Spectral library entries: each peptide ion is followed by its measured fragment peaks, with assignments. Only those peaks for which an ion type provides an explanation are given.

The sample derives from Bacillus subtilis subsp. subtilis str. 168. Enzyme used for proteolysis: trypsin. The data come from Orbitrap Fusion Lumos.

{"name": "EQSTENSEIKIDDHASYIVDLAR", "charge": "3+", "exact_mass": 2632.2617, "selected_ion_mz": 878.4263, "peakList": [[240.0975,175,"b2-H2O"],[258.1082,120,"b2"],[327.1306,74,"b3-H2O"],[572.8091,107,"y10++"],[573.3363,107,"y5"],[630.3254,73,"y11++"],[686.4186,108,"y6"],[744.3771,83,"y13++"],[792.7276,124,"y21+++"],[804.8604,63,"b14-H2O++"],[808.4246,179,"y14++"],[849.3821,70,"b15++"],[849.4824,74,"y7"],[864.9654,74,"y15++"],[872.4247,999,"p-H2O+++"],[936.5106,198,"y8"],[1007.5532,157,"y9"],[1144.6116,103,"y10"],[1180.0706,63,"y21-NH3++"],[1188.5865,358,"y21++"],[1489.6587,81,"b13"]]}
ID confidence: secure

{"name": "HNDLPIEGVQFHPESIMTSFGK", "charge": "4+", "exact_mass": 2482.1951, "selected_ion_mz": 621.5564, "peakList": [[204.1343,42,"y2"],[285.1346,39,"internal FH"],[289.1401,539,"b5++"],[340.1867,75,"internal PIE"],[345.6823,86,"b6++"],[367.1360,106,"b3"],[410.2035,179,"b7++"],[438.2348,33,"y4"],[438.7142,99,"b8++"],[452.2255,40,"a4"],[480.2202,999,"b4"],[488.2489,70,"b9++"],[539.2827,64,"y5"],[577.2729,89,"b5"],[598.6226,77,"y16+++"],[617.3016,58,"y11++"],[668.6683,74,"y18+++"],[670.3243,57,"y6"],[690.3568,430,"b6"],[690.8344,147,"y12++"],[745.8594,58,"y13-H2O++"],[746.3535,86,"y13-NH3++"],[754.8635,213,"y13++"],[804.3978,143,"y14++"],[819.3998,71,"b7"],[832.9086,850,"y15++"],[876.4207,150,"b8"],[888.4246,205,"y16-H2O++"],[897.4300,815,"y16++"],[953.9724,94,"y17++"],[1096.5341,220,"y10"],[1233.5920,35,"y11"]]}
ID confidence: secure